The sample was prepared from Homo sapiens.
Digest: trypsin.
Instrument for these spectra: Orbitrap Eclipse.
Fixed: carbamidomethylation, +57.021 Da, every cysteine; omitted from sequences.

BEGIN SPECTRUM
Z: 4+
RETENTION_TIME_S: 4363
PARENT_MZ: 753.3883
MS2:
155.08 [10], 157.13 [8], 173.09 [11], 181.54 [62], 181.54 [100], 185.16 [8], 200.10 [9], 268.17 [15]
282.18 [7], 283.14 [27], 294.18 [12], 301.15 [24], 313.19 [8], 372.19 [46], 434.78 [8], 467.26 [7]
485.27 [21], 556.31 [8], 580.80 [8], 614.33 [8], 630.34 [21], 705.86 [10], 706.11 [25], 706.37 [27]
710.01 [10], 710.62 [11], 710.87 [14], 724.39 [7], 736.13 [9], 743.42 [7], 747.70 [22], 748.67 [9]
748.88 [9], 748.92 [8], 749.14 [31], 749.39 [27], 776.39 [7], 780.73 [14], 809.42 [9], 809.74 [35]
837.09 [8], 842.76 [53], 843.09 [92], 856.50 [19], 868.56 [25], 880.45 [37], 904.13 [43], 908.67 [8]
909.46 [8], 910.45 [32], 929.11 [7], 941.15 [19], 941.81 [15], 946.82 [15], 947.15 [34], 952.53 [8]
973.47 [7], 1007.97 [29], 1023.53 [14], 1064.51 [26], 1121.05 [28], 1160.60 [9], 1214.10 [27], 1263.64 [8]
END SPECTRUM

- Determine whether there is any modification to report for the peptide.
  No modifications to list.

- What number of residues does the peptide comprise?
  Number of residues: 27.

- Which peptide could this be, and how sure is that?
  ATQAIVSVLLNCTHQDVHLGETLSEFK
ID confidence: 0.99

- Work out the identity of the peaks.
  y2: 294.18
y6: 724.39
y8: 910.45
y9: 1023.53
y10: 1160.60
y10++: 580.80
y11++: 630.34
y17++: 1007.97
y18++: 1064.51
y18+++: 710.01
y19++: 1121.05
y19+++: 747.70
y20+++: 780.73
y21++: 1214.10
y21+++: 809.74
y22++: 1263.64
y22+++: 842.76
y23+++: 880.45
y24+++: 904.13
y25+++: 946.82
b2: 173.09
b3: 301.15
b4: 372.19
b5: 485.27
b2-H2O: 155.08
b3-H2O: 283.14
b5-H2O: 467.26
prec-H2O++++: 748.88
prec-NH3++++: 749.14
internal QA: 200.10
internal QAI: 313.19
prec-NH3++++ isotope: 749.39
y22+++ isotope: 843.09
y25+++ isotope: 947.15

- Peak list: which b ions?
  b2, b3, b4 and b5.

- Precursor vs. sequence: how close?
  Theoretical m/z 753.3880; mass error +0.4 ppm.

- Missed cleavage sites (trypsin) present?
  Missed cleavages: none.